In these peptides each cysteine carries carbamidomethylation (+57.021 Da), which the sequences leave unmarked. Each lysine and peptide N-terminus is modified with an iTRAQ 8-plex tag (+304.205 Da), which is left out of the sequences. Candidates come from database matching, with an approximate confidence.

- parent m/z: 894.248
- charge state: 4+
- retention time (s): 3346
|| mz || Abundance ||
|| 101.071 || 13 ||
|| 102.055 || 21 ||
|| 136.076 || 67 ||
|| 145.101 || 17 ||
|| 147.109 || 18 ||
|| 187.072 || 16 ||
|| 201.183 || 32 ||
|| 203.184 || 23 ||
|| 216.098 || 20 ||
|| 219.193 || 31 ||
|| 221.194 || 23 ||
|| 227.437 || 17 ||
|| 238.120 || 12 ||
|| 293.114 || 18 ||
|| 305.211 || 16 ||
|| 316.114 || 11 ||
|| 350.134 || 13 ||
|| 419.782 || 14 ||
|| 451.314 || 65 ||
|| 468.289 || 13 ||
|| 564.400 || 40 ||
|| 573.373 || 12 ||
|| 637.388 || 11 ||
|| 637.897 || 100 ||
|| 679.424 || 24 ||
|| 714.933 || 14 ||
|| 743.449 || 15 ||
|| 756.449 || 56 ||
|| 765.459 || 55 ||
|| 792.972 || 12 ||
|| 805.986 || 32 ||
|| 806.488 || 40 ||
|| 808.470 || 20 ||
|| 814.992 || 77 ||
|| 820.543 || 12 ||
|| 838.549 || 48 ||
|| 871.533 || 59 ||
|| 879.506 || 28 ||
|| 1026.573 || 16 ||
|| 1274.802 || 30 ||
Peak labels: {"y1": 451.314, "y2": 564.400, "y3": 679.424, "y4": 808.470, "y5": 879.506, "y6": 1026.573, "b2": 838.549, "b2++": 419.782, "b5++": 573.373, "b6++": 637.897, "b8++": 714.933, "b9++": 765.459, "b10++": 814.992, "b11++": 871.533, "b2-H2O": 820.543, "b9-H2O++": 756.449, "b10-H2O++": 805.986, "b10-NH3++": 806.488, "int. EG": 187.072, "int. SQ": 216.098, "int. YE": 293.114, "int. EGE": 316.114, "int. YEG": 350.134, "imm. Q": 101.071, "imm. E": 102.055, "imm. Y": 136.076, "whole tag": 305.211}
First choice: TKPPLEPGTVLYEGELSQFAEDIK
Probability: 0.99
PTMs: only the fixed ones | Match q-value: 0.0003 | Precursor neutral mass: 3572.963 Da | Order not shown by the fragments: T1-K2, P3-L5, P7-G8, Y12-Q18

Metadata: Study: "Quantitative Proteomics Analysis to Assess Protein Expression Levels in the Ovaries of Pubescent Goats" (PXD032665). The sample under study is from Capra hircus. Sample conditions: strain: Anhui white goat; material: ovary; itraq mix: prepubertal and pubertal ovaries. Digest: trypsin. Instrument for these spectra: Q Exactive HF.